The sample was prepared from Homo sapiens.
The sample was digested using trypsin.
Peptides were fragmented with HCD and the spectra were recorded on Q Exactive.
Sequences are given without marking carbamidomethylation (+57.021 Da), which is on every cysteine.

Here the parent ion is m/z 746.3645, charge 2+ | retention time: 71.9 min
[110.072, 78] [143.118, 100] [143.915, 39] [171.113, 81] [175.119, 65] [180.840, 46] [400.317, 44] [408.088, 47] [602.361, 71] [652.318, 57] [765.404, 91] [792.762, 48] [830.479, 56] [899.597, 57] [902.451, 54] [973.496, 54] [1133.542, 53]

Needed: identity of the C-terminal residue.
That is arginine (R).

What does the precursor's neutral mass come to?
The expression (m/z − 1.00728) × 2 evaluates to 1490.714 Da.

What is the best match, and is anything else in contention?
AVSTCAHLFWSGR
P(correct): 0.99

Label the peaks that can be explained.
175.119 (y1) | 652.318 (y5) | 765.404 (y6) | 902.451 (y7) | 973.496 (y8) | 1133.542 (y9) | 171.113 (b2) | 143.118 (a2) | 110.072 (H immonium)